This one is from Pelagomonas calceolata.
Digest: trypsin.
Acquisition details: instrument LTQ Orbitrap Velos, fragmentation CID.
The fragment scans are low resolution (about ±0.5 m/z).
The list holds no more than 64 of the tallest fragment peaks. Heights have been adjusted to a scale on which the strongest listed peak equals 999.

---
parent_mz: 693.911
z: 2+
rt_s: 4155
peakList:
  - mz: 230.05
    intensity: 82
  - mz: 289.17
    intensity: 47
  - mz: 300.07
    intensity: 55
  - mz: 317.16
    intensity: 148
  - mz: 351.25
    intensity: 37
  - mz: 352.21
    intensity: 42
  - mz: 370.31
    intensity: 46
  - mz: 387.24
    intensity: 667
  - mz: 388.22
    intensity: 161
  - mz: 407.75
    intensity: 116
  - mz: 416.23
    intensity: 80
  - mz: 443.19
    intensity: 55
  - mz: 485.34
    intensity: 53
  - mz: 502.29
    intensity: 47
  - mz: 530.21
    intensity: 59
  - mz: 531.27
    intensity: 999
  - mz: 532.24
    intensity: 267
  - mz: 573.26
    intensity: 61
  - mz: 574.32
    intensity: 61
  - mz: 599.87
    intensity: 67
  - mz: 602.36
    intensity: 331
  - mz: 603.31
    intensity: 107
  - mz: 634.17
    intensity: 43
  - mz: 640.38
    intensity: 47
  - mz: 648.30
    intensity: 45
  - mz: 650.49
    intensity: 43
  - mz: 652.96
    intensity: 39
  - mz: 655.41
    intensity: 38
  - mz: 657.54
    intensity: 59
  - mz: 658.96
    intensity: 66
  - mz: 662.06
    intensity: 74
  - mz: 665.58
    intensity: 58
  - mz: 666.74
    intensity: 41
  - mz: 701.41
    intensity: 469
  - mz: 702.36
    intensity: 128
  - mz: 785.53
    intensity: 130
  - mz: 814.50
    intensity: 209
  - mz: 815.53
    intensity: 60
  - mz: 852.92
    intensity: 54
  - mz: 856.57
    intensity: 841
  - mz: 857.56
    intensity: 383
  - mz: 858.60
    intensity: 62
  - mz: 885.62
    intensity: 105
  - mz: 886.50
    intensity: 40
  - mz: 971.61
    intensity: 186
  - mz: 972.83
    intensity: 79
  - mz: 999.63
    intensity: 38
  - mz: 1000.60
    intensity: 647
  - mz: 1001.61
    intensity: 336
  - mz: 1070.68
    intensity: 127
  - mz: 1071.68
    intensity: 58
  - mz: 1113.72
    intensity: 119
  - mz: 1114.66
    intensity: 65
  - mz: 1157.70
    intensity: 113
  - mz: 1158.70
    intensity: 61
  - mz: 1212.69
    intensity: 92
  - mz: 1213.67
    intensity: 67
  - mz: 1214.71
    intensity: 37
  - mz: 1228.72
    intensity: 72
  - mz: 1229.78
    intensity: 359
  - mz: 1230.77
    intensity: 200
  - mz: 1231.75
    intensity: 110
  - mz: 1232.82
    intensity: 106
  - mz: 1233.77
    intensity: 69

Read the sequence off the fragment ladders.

Charge 2+ and m/z 693.911 put the neutral mass of the precursor at 1385.807 Da.

We read the y series from the C-terminus, starting from water plus a proton (19.018):
y ion 387.24: +368.22 = a stretch of undetermined residues
y ion 502.29: +115.05 = D
y ion 785.53: +283.24 = a gap that fits P + W (order open)
y ion 856.57: +71.04 = A
y ion 971.61: +115.04 = D
y ion 1070.68: +99.07 = V
Gap from the last y ion to MH+: 316.13 = S with the terminal +229.16

b ions, from the N-terminus, starting at a proton (1.007):
b1 317.16: +316.15 = S with the terminal +229.16
b2 416.23: +99.07 = V
b3 531.27: +115.04 = D
b4 602.36: +71.09 = A
b5 701.41: +99.05 = V
b6 814.50: +113.09 = L/I
b7 885.62: +71.12 = A
b8 1000.60: +114.98 = D
b9 1113.72: +113.12 = L/I
b10 1212.69: +98.97 = V
Subtract the last b ion from the whole peptide (MH+, less water): 156.11 = R

The peptide in the match is [TMT6plex]-SVDAVLADLVR, at 1385.808 Da by calculation. The mass differences alone cannot distinguish L from I.

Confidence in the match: very high, 99%
Interpreted peaks: [(289.17, "a(1)"), (317.16, "b(1)"), (370.31, "y(3)-NH3"), (387.24, "y(3)"), (388.22, "y(3) isotope"), (416.23, "b(2)"), (485.34, "y(4)-NH3"), (502.29, "y(4)"), (531.27, "b(3)"), (532.24, "b(3) isotope"), (574.32, "a(4)"), (602.36, "b(4)"), (603.31, "b(4) isotope"), (701.41, "b(5)"), (702.36, "b(5) isotope"), (785.53, "y(7)"), (814.50, "b(6)"), (815.53, "b(6) isotope"), (856.57, "y(8)"), (857.56, "y(8) isotope"), (885.62, "b(7)"), (886.50, "b(7) isotope"), (971.61, "y(9)"), (1000.60, "b(8)"), (1001.61, "b(8) isotope"), (1070.68, "y(10)"), (1071.68, "y(10) isotope"), (1113.72, "b(9)"), (1114.66, "b(9) isotope"), (1212.69, "b(10)"), (1213.67, "b(10) isotope")]